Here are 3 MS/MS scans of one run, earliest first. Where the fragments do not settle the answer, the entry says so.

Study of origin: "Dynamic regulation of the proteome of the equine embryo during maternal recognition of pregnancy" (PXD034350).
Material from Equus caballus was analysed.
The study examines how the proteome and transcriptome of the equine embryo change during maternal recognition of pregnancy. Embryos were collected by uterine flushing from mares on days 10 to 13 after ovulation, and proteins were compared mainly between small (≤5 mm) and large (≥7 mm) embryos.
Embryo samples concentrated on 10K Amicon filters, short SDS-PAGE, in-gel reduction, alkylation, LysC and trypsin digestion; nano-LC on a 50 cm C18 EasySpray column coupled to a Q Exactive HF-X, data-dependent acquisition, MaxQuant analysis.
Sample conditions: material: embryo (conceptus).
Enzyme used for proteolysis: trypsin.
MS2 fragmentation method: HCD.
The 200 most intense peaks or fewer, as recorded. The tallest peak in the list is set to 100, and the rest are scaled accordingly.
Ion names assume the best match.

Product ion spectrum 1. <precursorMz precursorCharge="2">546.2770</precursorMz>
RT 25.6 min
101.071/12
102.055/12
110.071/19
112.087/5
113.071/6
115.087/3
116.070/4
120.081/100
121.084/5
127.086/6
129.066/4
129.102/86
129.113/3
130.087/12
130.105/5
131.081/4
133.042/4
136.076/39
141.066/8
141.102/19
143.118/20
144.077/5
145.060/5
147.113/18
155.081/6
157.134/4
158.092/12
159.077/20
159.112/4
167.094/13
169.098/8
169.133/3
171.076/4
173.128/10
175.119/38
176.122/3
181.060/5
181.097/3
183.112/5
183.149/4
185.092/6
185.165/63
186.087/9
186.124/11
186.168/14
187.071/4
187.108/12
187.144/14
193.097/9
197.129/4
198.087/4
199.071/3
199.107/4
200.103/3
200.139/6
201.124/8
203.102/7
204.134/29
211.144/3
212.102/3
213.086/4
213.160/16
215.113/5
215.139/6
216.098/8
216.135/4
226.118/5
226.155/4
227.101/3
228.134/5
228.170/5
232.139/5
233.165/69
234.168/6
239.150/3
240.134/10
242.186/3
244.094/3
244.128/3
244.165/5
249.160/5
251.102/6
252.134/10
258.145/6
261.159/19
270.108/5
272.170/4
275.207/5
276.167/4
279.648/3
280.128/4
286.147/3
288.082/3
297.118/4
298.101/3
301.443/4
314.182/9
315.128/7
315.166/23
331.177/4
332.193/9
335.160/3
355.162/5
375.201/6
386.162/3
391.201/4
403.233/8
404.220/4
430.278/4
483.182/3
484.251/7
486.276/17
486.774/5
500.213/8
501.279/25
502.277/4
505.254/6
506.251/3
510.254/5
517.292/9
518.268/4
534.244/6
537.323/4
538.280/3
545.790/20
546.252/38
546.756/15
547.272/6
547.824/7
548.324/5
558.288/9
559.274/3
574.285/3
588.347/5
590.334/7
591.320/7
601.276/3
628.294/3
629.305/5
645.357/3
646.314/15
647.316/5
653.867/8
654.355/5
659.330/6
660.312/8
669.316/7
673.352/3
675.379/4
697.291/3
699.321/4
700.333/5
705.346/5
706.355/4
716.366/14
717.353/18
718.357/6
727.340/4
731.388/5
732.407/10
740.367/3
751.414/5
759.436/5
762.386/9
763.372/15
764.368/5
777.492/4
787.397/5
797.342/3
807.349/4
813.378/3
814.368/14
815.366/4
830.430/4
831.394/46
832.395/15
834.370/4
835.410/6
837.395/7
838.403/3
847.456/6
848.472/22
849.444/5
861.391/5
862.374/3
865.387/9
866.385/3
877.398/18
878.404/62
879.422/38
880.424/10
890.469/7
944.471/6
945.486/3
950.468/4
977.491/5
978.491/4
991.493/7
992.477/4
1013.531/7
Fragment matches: no ion series assigned
Candidate: unidentified
Observed mass: 1090.539 Da

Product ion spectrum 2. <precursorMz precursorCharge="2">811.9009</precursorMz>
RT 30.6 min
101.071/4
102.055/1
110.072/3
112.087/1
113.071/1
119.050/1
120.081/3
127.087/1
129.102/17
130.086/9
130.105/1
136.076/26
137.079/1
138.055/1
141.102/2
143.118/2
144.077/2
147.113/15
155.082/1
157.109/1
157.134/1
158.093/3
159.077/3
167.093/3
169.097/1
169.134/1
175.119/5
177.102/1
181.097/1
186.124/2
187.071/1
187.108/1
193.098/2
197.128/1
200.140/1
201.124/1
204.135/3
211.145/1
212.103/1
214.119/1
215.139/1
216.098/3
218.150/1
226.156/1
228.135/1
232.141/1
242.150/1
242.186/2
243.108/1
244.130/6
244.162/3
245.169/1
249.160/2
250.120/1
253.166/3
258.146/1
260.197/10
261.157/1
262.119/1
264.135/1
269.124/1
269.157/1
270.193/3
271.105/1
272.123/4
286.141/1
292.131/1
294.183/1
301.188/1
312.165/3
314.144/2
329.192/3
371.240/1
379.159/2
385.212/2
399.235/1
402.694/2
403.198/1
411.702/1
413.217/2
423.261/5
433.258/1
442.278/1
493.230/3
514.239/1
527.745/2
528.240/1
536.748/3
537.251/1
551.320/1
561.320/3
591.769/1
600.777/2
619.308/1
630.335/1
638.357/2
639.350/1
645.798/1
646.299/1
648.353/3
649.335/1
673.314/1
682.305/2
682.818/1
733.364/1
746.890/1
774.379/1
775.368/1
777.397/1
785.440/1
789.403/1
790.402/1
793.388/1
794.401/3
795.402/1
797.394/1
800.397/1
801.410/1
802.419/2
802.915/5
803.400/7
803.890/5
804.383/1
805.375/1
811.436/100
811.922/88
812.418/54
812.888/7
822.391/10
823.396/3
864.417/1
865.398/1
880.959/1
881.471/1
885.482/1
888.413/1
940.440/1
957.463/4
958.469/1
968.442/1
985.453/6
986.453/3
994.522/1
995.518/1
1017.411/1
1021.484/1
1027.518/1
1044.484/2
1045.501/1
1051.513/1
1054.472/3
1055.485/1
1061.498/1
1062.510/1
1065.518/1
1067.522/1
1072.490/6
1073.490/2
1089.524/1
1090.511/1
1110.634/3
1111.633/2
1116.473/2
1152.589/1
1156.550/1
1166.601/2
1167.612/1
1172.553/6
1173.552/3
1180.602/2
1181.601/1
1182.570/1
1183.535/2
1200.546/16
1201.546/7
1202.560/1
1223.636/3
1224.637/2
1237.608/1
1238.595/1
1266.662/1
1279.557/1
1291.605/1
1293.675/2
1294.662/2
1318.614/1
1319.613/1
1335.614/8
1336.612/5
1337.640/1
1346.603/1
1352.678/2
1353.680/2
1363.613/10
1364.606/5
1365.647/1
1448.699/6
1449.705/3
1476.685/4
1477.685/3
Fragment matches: no ion series assigned
Candidate: no reliable match
Observed mass: 1621.787 Da

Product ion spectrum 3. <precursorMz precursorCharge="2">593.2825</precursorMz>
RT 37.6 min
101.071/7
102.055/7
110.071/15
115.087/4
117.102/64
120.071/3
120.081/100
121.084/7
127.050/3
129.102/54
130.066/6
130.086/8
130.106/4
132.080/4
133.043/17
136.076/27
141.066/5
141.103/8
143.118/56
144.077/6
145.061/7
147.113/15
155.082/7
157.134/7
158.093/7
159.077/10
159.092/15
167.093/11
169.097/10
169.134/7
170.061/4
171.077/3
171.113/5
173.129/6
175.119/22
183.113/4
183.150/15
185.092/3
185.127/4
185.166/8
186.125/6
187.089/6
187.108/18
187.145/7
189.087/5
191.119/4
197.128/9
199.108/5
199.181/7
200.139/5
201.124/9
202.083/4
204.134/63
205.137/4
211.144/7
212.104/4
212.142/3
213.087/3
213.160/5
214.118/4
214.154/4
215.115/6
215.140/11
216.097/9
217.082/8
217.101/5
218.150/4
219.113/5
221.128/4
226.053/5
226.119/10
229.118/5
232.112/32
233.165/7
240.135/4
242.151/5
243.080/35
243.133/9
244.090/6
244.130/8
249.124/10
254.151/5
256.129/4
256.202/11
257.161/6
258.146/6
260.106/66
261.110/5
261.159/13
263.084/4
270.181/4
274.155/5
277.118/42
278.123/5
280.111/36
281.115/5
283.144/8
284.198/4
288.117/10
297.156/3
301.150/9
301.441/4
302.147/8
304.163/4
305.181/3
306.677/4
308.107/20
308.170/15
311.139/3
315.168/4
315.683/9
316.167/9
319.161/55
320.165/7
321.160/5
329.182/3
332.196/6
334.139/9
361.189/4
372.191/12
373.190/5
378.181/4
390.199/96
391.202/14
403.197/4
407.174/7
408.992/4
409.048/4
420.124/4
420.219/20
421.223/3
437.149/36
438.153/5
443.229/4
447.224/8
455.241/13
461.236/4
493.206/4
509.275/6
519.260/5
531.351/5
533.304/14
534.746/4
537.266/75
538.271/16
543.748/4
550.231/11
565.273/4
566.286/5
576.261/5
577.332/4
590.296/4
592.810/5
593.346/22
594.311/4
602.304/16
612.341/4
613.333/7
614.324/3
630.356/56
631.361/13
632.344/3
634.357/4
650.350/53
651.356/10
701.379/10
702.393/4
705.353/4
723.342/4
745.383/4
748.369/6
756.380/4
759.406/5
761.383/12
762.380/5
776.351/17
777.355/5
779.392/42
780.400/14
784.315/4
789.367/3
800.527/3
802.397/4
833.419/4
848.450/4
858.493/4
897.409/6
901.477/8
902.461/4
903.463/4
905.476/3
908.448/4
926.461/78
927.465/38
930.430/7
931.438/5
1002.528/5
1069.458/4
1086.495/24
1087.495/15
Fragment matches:
102.06: immonium E
120.08: immonium F
121.08: immonium F+i
129.10: y1-18
130.09: y1-17
130.11: y1-18+i
133.04: immonium C(cam)
147.11: y1
232.11: a2
260.11: b2
261.11: b2+i
301.15: y2-18
319.16: y2
320.17: y2+i
332.20: internal LFA
372.19: y3-18
390.20: y3
391.20: y3+i
407.17: b3
437.15: internal C[+57.0215]FE
438.15: internal C[+57.0215]FE+i
461.24: internal ELFA
519.26: y4-18
534.75: y8-18^2
537.27: y4
538.27: y4+i
543.75: y8^2
550.23: internal C[+57.0215]FEL
632.34: y5-18
650.35: y5
651.36: y5+i
761.38: y6-18
762.38: y6-18+i
779.39: y6
780.40: y6+i
908.45: y7-18
926.46: y7
927.47: y7+i
1069.46: y8-17
1086.50: y8
1087.50: y8+i
Candidate: VC[+57.0215]FELFAD[+57.0215]K
Reliability: favoured
Observed mass: 1184.550 Da